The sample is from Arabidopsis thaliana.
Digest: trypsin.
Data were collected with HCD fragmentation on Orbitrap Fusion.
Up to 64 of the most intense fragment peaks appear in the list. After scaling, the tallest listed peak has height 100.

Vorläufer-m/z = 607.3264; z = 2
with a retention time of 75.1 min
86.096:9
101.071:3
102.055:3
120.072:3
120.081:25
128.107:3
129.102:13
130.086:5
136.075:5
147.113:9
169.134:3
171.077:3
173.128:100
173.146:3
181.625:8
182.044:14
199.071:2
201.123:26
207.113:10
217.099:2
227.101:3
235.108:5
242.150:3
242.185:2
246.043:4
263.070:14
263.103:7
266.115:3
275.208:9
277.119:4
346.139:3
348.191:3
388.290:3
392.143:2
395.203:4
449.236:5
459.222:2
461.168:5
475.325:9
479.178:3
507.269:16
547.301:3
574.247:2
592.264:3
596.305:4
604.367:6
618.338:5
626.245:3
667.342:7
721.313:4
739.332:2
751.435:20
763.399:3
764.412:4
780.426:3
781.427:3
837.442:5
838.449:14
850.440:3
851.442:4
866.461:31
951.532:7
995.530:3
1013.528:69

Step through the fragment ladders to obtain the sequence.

Precursor neutral mass is 1212.638 Da (m/z 607.3264, charge state 2+).

y ladder, read from the C-terminal end, beginning with water plus a proton (19.018):
y1 147.113: +128.095 = K
y2 275.208: +128.095 = K
y3 388.290: +113.082 = L/I
y4 475.325: +87.035 = S
y5 604.367: +129.042 = E
y6 751.435: +147.068 = F
y7 866.461: +115.026 = D
y8 1013.528: +147.067 = F
MH+ - last y ion: 200.12 = a gap, perhaps L/I + S, or T + V

Starting from a proton (1.007), the b series reads from the N-terminus:
b2 201.123: +200.116 = a gap, perhaps L/I + S, or T + V
b3 348.191: +147.068 = F
b ion 739.332: +391.141 = a gap that this step does not resolve

These steps get as far as [200.116]FDFESLKK, leaving the gaps open. I and L are not distinguished.

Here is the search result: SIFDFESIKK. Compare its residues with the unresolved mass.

200.116 = SI (calculated 200.116)
Its calculated mass is 1212.639 Da, and the precursor gives 1212.638.

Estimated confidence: high, 99%
Fragment assignments:
- 86.096: imm. L/I
- 102.055: imm. E
- 120.081: imm. F
- 129.102: y1-H2O
- 130.086: y1-NH3
- 147.113: y1
- 173.128: a2
- 201.123: b2
- 235.108: int FD-CO
- 242.185: int IK
- 263.103: int FD
- 275.208: y2
- 277.119: int FE
- 348.191: b3
- 388.290: y3
- 392.143: int DFE
- 475.325: y4
- 479.178: int DFES
- 507.269: y8²⁺
- 604.367: y5
- 721.313: b6-H2O
- 739.332: b6
- 751.435: y6
- 866.461: y7
- 995.530: y8-H2O
- 1013.528: y8
Probable second peptide in the scan: DM[+15.9949]IGIAFTGSGK, 2+, precursor 606.80. Ions: b2 263.070, y5 449.236, y6 596.305, y7 667.342, y8 780.426, y9 837.442